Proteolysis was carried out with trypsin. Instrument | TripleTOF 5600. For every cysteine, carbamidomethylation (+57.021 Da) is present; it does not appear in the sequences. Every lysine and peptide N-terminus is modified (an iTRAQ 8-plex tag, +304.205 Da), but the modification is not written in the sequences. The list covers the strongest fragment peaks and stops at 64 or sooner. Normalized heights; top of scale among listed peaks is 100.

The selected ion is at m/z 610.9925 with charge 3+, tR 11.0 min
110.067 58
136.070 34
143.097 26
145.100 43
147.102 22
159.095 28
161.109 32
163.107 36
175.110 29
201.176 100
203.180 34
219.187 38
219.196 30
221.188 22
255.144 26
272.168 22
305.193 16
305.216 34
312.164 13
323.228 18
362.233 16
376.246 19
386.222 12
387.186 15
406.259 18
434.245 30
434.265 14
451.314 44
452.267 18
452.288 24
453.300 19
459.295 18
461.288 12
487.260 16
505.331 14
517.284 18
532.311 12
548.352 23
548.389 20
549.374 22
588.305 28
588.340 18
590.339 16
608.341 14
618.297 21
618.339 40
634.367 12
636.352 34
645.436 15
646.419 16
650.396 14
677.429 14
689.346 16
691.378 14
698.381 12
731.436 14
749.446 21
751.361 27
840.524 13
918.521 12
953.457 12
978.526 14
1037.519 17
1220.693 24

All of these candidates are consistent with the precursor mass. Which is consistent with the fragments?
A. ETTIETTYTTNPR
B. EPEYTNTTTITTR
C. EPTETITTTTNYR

ETTIETTYTTNPR (A). Count the b and y ions that match: 7 for A, 0 for B and 0 for C.

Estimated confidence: 0.99
Annotated peaks:
618.339,b3-H2O
636.352,b3
434.245,b1
588.305,y5
751.361,y6
255.144,y2-NH3
272.168,y2
749.446,b4
406.259,a1
517.284,b2-H2O
487.260,y4
731.436,b4-H2O
608.341,a3
953.457,y8